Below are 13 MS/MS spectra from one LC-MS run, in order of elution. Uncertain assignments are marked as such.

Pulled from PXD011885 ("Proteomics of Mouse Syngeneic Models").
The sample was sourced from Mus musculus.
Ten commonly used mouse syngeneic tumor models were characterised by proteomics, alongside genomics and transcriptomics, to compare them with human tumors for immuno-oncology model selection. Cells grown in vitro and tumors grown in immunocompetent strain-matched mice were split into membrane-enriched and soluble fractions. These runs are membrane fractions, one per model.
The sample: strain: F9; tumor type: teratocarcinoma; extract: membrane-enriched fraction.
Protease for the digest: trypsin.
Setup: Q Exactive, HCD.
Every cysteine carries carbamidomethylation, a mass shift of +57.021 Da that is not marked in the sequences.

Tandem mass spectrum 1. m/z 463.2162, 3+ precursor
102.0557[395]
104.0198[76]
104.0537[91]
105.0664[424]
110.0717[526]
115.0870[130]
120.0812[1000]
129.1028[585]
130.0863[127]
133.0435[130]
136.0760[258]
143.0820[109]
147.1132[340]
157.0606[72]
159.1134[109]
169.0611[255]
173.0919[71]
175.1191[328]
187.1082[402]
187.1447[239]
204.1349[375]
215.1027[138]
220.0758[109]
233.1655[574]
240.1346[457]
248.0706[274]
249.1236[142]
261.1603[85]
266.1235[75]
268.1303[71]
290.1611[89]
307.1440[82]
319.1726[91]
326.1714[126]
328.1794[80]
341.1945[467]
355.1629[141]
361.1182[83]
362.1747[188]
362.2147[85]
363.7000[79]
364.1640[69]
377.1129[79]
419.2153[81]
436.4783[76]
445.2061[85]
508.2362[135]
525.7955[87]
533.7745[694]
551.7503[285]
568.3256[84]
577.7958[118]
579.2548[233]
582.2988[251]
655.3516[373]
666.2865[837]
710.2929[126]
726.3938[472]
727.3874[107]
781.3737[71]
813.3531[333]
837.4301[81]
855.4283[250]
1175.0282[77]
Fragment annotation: y(1)-H2O 129.10, imm H 110.07, y(7) 726.39, y(3) 341.19, y(2)-NH3 187.11, a(1) 102.06, y(2) 204.13, y(6) 655.35, y(1) 147.11, y(10) 2+ 551.75, b(2)-H2O 169.06, y(8) 855.43, b(4)-H2O 355.16, y(9) 2+ 508.24, imm C(cam) 133.04, y(1)-NH3 130.09, y(6)-H2O 2+ 319.17, y(5) 568.33, CEA internal 361.12, y(8)-H2O 2+ 419.22, y(8)-H2O 837.43, y(6) 2+ 328.18, y(7) 2+ 363.70, SCE internal 377.11, b(3)-H2O 268.13
Peptide: EGVSCEASNIHGK
Posterior probability: 0.99
Intensity explained: 41%
Taxon: Mus musculus
Observed mass: 1386.627 Da

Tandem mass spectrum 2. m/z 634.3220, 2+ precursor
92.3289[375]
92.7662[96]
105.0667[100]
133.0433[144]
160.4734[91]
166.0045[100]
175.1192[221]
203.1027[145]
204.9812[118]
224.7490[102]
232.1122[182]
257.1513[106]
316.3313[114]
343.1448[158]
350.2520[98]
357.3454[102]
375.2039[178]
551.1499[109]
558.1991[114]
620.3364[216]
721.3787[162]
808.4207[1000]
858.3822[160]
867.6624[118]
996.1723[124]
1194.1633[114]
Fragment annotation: y(8) 808.42, y(1) 175.12, y(6) 620.34, y(7) 721.38, b(3)-H2O 343.14, imm C(cam) 133.04
Peptide: VTCVSTGSTTVR
Posterior probability: 0.90
Intensity explained: 42%
Taxon: Mus musculus
Observed mass: 1266.629 Da

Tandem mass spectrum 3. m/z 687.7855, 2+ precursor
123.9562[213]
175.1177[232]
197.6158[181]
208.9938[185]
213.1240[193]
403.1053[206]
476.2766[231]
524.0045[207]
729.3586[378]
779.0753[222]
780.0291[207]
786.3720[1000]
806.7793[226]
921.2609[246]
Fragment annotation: y(8) 786.37, y(7) 729.36, y(1) 175.12, b(4) 403.11
Peptide: GDDDWGPEPSGSR
Posterior probability: 0.90
Intensity explained: 46%
Taxon: Mus musculus
Observed mass: 1373.556 Da

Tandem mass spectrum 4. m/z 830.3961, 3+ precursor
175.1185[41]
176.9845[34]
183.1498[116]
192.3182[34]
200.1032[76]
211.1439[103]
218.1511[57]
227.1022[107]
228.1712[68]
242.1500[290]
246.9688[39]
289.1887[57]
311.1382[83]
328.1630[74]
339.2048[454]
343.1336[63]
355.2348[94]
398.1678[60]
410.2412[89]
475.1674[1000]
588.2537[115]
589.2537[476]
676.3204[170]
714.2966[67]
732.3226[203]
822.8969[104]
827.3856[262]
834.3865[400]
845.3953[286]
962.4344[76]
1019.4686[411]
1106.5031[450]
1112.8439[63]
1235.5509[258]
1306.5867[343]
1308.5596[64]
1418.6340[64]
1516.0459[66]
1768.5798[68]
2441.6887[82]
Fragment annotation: PLQ internal 339.20, y(11) 1106.50, y(10) 1019.47, y(8) 834.39, y(13) 1306.59, LQ internal 242.15, b(8) 845.40, b(8)-H2O 827.39, y(12) 1235.55, b(7) 732.32, y(6) 676.32, IP-CO internal 183.15, y(16) 2+ 822.90, IP internal 211.14, PLQA internal 410.24, b(3)-NH3 311.14, y(9) 962.43, b(2) 200.10, b(3) 328.16, b(7)-H2O 714.30, b(4)-NH3 398.17, y(2) 218.15, y(3) 289.19
Peptide: QAQSSTEIPLQAESGQGTEEEAAK
Posterior probability: 0.99
Intensity explained: 64%
Taxon: Mus musculus
Observed mass: 2488.166 Da

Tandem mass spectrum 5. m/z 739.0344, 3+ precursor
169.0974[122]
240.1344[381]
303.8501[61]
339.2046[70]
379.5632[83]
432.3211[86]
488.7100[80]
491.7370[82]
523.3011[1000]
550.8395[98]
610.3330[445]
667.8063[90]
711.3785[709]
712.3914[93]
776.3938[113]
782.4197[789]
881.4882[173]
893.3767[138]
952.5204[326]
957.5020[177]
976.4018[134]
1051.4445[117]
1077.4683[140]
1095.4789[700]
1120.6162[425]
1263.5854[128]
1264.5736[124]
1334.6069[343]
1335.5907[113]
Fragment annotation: y(5) 523.30, y(8) 782.42, y(7) 711.38, b(8) 1095.48, y(6) 610.33, y(12) 1120.62, PAA internal 240.13, b(11) 1334.61, y(10) 952.52, y(9) 881.49, b(8)-H2O 1077.47, b(6) 893.38, PA internal 169.10, b(11) 2+ 667.81, b(7)-H2O 2+ 488.71, PAAV internal 339.20
Peptide: RYWEEETTPAAVATSPGPPR
Posterior probability: 0.90
Intensity explained: 81%
Taxon: Mus musculus
Observed mass: 2214.081 Da

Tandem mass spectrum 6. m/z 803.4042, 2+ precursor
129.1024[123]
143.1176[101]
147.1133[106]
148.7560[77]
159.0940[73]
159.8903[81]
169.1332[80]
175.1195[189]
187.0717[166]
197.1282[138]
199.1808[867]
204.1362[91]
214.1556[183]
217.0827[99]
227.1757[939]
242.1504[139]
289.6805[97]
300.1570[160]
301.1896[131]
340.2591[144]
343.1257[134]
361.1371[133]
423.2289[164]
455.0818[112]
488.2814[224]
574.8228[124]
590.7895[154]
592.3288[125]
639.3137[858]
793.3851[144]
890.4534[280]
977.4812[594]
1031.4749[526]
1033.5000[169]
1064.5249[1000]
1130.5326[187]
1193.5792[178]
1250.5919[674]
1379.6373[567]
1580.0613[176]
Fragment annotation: y(10) 1064.52, b(2) 227.18, a(2) 199.18, y(12) 1250.59, y(9) 977.48, y(13) 1379.64, y(8) 890.45, y(4) 488.28, y(1) 175.12, y(11) 1193.58, EG internal 187.07, LEG internal 300.16, GESS internal 361.14, ES internal 217.08
Peptide: LLEGESSSSLDEAIR
Posterior probability: 0.99
Intensity explained: 58%
Taxon: Mus musculus
Observed mass: 1604.794 Da

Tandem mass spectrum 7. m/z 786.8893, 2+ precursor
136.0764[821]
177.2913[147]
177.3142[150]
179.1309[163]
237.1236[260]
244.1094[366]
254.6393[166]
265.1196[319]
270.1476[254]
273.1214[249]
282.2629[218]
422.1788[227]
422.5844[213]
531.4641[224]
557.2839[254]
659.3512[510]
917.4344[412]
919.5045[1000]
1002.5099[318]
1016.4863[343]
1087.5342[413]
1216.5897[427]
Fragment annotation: y(6) 659.35, y(11) 1216.59, y(10) 1087.53, y(8) 917.43, b(2) 244.11, y(9) 1016.49
Peptide: GWLEAVEEPTQTGR
Posterior probability: 0.90
Intensity explained: 33%
Taxon: Mus musculus
Observed mass: 1571.764 Da

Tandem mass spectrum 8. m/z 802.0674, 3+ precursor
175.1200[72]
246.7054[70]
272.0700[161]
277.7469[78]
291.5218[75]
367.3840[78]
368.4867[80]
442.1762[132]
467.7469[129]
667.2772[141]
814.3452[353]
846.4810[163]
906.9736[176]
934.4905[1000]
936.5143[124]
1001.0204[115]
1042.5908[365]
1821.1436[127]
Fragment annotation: y(8) 934.49, b(7) 814.35, b(6) 667.28, y(8) 2+ 467.75
Peptide: [+42.0106]-SHNSQAFLSTNAGLPPSYETIK
Posterior probability: 0.60
Observed mass: 2403.180 Da

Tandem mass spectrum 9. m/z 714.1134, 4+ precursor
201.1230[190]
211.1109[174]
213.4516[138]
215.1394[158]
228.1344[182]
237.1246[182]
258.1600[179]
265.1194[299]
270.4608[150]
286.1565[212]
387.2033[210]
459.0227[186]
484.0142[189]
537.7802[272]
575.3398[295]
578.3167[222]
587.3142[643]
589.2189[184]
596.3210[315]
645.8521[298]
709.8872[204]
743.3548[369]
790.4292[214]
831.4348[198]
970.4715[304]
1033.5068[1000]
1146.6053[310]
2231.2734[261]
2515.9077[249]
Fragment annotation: y(9) 1033.51, b(11)-H2O 2+ 587.31, b(11) 2+ 596.32, y(10) 1146.61, b(12) 2+ 645.85, y(5) 575.34, b(10)-H2O 2+ 537.78, b(13) 2+ 709.89, a(2) 201.12, VQ internal 228.13, b(2)-H2O 211.11
Peptide: EVVKHPSVESVVQCEIDEDVIEVSK
Posterior probability: 0.90
Intensity explained: 50%
Taxon: Mus musculus
Observed mass: 2852.424 Da

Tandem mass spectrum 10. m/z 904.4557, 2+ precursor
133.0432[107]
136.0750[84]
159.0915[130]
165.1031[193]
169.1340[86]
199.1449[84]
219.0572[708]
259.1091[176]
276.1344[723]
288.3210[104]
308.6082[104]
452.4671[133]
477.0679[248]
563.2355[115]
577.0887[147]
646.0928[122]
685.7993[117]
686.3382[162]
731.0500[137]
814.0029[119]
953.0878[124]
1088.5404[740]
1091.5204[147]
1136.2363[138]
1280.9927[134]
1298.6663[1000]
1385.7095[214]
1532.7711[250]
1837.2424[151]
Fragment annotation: y(12) 1298.67, y(10) 1088.54, b(2) 276.13, y(14) 1532.77, y(13) 1385.71, b(2)-NH3 259.11
Peptide: FQFSPLPVDEVSSPMK
Posterior probability: 0.90
Intensity explained: 46%
Taxon: Mus musculus
Observed mass: 1806.897 Da

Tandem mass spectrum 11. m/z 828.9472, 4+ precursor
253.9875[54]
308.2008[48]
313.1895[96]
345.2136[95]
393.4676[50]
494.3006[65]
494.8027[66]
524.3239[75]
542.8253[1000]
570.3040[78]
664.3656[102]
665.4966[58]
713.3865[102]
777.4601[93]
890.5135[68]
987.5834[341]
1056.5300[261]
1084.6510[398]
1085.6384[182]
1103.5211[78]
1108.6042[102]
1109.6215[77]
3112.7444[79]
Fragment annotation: y(10) 2+ 542.83, y(10) 1084.65, y(9) 987.58, y(6) 664.37, b(4) 313.19, y(3) 345.21, y(7) 777.46, b(6) 570.30, b(11)-H2O 1103.52, PQGLK internal 524.32, y(17)-NH3 2+ 890.51, y(9) 2+ M+1 494.80, y(9) 2+ 494.30
Peptide: LAGAWASEAYTPQGLKPVSTEAPPIIFATPTK
Posterior probability: 0.60
Observed mass: 3311.760 Da

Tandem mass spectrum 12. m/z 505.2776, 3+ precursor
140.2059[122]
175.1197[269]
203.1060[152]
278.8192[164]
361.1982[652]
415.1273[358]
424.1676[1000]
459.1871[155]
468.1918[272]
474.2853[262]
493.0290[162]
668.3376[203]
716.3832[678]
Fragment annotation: y(5) 716.38, y(2) 361.20, y(1) 175.12, y(3) 474.29, b(6)-NH3 668.34, b(4) 459.19
Peptide: DNTQLLINQLWR
Posterior probability: 0.90
Intensity explained: 50%
Taxon: Mus musculus
Observed mass: 1512.811 Da

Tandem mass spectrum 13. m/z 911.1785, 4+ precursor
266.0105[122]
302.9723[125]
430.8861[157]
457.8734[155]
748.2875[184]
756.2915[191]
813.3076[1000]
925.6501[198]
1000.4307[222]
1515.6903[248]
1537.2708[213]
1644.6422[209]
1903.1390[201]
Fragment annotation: y(7) 813.31, b(14) 1515.69, y(6) 756.29
Peptide: GVTEHYGISIDDIDLISANMENALASVGGFCCGR
Posterior probability: 0.60
Observed mass: 3640.685 Da